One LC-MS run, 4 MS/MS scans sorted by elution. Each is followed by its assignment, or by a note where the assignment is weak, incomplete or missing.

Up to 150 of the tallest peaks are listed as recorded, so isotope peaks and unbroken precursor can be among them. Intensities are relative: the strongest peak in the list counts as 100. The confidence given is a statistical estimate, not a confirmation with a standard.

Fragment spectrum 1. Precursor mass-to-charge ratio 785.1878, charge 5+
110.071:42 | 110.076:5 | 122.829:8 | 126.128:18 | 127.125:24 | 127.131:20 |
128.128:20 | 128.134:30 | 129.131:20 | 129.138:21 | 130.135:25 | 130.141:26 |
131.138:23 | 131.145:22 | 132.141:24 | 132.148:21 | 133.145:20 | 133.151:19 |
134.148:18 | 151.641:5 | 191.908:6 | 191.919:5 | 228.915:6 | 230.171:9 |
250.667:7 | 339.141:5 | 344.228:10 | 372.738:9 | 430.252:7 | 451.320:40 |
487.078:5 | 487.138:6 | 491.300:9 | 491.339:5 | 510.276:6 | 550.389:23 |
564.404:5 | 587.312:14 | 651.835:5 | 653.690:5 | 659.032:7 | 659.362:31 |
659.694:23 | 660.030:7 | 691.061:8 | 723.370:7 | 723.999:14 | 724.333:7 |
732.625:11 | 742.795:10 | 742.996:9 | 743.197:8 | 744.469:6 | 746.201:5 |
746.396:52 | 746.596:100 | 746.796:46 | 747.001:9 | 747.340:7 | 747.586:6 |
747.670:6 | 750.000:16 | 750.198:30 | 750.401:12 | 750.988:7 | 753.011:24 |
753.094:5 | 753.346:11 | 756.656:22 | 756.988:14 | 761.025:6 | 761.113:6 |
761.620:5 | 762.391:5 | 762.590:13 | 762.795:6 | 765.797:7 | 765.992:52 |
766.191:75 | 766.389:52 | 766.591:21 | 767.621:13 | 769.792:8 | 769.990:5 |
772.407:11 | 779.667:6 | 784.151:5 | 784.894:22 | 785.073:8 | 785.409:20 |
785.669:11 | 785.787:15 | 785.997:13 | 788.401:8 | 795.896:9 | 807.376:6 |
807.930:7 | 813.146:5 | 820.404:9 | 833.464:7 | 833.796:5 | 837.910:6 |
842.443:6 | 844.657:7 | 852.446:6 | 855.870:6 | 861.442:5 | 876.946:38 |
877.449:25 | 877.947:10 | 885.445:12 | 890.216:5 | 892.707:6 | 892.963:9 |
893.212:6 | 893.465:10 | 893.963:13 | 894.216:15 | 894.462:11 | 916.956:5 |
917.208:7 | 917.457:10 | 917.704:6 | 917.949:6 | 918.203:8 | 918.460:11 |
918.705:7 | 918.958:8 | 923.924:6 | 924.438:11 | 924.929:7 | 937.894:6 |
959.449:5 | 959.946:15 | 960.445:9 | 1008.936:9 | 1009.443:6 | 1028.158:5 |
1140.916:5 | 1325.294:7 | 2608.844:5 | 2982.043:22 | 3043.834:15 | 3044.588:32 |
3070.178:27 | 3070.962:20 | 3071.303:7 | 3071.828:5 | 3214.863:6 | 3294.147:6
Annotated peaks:
ion	m/z
H immonium	110.071
y1	451.320
reporter ion	128.134
reporter ion	130.141
reporter ion	130.135
reporter ion	127.125
reporter ion	132.141
y2	550.389
reporter ion	131.138
reporter ion	131.145
reporter ion	129.138
reporter ion	132.148
reporter ion	133.145
reporter ion	127.131
reporter ion	129.131
reporter ion	128.128
reporter ion	133.151
reporter ion	126.128
reporter ion	134.148
b9^2	587.312
b13^2	772.407
y3^2	344.228
y4^2	372.738
b14^2	807.930
b7^2	510.276
b15-98^2	842.443
y4	744.469
b10^2	651.835
Matches:
  [TMTpro]-GEATAERPGEAAVAS[Phospho]S[Phospho]PSK[TMTpro]ANGQENGHVK[TMTpro] (55%)
  [TMTpro]-GEATAERPGEAAVASS[Phospho]PS[Phospho]K[TMTpro]ANGQENGHVK[TMTpro] (20%)
  [TMTpro]-GEATAERPGEAAVAS[Phospho]SPS[Phospho]K[TMTpro]ANGQENGHVK[TMTpro] (15%)
Observed mass: 3920.903 Da

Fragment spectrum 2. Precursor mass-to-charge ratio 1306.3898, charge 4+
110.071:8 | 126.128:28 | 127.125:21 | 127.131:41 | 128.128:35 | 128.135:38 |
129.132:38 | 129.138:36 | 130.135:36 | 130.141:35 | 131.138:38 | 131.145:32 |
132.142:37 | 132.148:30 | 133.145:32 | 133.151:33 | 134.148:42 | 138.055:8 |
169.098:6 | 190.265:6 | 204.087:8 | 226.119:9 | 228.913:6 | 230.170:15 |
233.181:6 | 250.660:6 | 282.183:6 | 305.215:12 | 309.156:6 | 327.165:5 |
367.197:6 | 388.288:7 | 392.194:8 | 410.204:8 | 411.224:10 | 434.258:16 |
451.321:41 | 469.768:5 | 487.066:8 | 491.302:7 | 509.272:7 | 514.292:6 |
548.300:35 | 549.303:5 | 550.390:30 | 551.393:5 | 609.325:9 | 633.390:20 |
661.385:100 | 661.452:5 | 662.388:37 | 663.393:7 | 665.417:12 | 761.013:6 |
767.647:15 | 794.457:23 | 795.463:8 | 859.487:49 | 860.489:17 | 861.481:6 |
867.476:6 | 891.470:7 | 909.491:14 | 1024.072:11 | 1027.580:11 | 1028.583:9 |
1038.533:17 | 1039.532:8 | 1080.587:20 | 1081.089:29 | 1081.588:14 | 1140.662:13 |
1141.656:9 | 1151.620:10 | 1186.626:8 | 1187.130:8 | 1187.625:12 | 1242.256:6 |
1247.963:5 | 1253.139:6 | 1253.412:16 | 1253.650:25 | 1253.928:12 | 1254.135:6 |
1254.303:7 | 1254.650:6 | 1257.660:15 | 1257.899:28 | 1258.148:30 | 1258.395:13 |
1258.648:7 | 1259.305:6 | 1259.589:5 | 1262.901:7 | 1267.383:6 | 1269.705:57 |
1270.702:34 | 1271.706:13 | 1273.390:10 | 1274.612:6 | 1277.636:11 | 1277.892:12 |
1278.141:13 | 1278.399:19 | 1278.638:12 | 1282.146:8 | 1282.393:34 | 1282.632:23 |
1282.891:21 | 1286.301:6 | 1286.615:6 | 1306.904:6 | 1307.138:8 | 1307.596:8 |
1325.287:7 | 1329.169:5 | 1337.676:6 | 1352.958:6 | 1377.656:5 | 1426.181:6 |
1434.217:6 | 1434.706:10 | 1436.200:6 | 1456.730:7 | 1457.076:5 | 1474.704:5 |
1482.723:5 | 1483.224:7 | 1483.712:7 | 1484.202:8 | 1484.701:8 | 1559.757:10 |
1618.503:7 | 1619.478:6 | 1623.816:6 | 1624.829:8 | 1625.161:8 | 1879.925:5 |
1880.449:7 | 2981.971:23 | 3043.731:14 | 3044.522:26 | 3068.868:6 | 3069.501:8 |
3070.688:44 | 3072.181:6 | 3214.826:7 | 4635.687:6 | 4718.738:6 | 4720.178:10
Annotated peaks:
ion	m/z
b3	661.385
b9	1269.705
b5	859.487
reporter ion	134.148
reporter ion	127.131
y1	451.321
reporter ion	128.135
reporter ion	129.132
reporter ion	131.138
b3 13C	662.388
reporter ion	132.142
reporter ion	129.138
reporter ion	130.135
reporter ion	128.128
b2	548.300
reporter ion	130.141
b9 13C	1270.702
reporter ion	133.151
reporter ion	133.145
reporter ion	131.145
y2	550.390
reporter ion	132.148
b17^2 13C	1081.089
reporter ion	126.128
y4	794.457
reporter ion	127.125
b17^2	1080.587
a3	633.390
y6	1038.533
b5 13C	860.489
b1	434.258
y5	909.491
b17^2 13C2	1081.588
b8	1140.662
b9 13C2	1271.706
whole tag	305.215
y3	665.417
b19^2 13C2	1187.625
b7	1027.580
y7	1151.620
internal PALE	411.224
internal PQ	226.119
b8 13C	1141.656
internal PTPALE	609.325
b7 13C	1028.583
y6 13C	1039.532
H immonium	110.071
b19^2 13C	1187.130
b19^2	1186.626
y4 13C	795.463
y12-98 13C	1624.829
y5-18	891.470
b3 13C2	663.393
internal PA	169.098
internal PTPA	367.197
internal PQT-18	309.156
y12-98	1623.816
internal PAL	282.183
b2 13C	549.303
internal PQT	327.165
y2 13C	551.393
Matches:
  [TMTpro]-ENIPTPALEPQTTVIHNPDGNK[TMTpro]ES[Phospho]TES[Phospho]SNTTIEDEDVK[TMTpro] (20%)
  [TMTpro]-ENIPTPALEPQTTVIHNPDGNK[TMTpro]ES[Phospho]TESS[Phospho]NTTIEDEDVK[TMTpro] (20%)
  [TMTpro]-ENIPTPALEPQTTVIHNPDGNK[TMTpro]EST[Phospho]ESS[Phospho]NTTIEDEDVK[TMTpro] (10%)
  [TMTpro]-ENIPTPALEPQTTVIHNPDGNK[TMTpro]EST[Phospho]ES[Phospho]SNTTIEDEDVK[TMTpro] (10%)
Observed mass: 5221.530 Da

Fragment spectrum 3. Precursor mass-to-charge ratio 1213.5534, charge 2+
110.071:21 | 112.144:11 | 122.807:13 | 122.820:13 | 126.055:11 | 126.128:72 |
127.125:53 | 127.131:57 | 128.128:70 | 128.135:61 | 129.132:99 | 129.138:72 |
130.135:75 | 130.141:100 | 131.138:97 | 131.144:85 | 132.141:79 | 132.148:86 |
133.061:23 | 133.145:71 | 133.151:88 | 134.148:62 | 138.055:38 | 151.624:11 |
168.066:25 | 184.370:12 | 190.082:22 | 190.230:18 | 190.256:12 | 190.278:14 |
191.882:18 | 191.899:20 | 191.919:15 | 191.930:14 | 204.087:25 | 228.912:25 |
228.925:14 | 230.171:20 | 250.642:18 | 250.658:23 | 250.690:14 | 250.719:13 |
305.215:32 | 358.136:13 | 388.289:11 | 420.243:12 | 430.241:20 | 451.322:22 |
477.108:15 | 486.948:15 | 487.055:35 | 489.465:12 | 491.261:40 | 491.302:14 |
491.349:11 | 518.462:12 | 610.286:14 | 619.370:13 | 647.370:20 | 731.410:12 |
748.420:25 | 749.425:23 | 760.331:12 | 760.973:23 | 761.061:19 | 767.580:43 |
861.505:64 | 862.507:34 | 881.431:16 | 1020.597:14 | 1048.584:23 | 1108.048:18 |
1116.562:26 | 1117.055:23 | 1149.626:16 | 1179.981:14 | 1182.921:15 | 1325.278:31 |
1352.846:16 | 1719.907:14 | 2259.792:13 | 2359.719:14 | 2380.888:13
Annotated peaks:
ion	m/z
reporter ion	130.141
reporter ion	129.132
reporter ion	131.138
reporter ion	133.151
reporter ion	132.148
reporter ion	131.144
reporter ion	132.141
reporter ion	130.135
reporter ion	129.138
reporter ion	126.128
reporter ion	133.145
reporter ion	128.128
b5	861.505
reporter ion	134.148
reporter ion	128.135
reporter ion	127.131
reporter ion	127.125
b5 13C	862.507
whole tag	305.215
b4	748.420
b4 13C	749.425
y2	190.082
b3	647.370
y4-18	358.136
a3	619.370
b1	420.243
Matches:
  [TMTpro]-DNLTLWTSDQQDEEAGEGN (90%)
Modifications: a TMTpro tag on the N-terminus | Theoretical neutral mass: 2425.0842 Da | Mass error: +3.3 ppm | Share of listed intensity explained: 59% | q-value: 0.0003 | Observed mass: 2425.092 Da

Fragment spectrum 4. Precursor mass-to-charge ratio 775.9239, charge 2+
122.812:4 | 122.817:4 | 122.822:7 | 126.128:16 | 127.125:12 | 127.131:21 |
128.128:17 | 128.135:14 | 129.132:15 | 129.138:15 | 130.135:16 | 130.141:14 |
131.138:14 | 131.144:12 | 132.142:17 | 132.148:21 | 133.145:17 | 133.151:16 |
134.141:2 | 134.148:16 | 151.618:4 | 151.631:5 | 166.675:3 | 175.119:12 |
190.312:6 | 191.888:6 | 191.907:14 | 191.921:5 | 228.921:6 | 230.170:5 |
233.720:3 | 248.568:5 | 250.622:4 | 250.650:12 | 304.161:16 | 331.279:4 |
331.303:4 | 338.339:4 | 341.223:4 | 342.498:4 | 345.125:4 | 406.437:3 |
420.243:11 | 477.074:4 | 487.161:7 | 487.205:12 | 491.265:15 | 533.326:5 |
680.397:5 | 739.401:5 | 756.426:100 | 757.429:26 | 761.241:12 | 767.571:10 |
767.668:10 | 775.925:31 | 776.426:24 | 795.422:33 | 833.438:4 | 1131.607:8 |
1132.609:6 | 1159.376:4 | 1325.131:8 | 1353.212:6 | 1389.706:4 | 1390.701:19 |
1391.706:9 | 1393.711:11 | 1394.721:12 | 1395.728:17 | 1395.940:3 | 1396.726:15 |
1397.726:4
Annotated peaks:
ion	m/z
y6	756.426
b4	795.422
prec^2	775.925
y6 13C	757.429
prec^2 13C	776.426
reporter ion	127.131
reporter ion	132.148
reporter ion	132.142
reporter ion	133.145
reporter ion	128.128
reporter ion	126.128
y2	304.161
reporter ion	133.151
reporter ion	130.135
reporter ion	134.148
reporter ion	129.138
reporter ion	129.132
reporter ion	130.141
reporter ion	131.138
reporter ion	128.135
reporter ion	131.144
y1	175.119
reporter ion	127.125
b1	420.243
y9	1131.607
y9 13C	1132.609
b2	533.326
b3	680.397
y6-17	739.401
reporter ion	134.141
Matches:
  [TMTpro]-DLFDPIIEER (90%)
Modifications: a TMTpro tag on the N-terminus | Theoretical neutral mass: 1549.8313 Da | Mass error: +1.3 ppm | Share of listed intensity explained: 64% | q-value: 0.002 | Observed mass: 1549.833 Da

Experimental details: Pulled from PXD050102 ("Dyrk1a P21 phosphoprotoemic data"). Source species: Mus musculus. Sample details: material: whole brain; time: postnatal day 21; extract: phosphopeptide immunoaffinity enrichment. The proteins underwent trypsin digestion. Note that the data were acquired on Orbitrap Fusion with HCD fragmentation.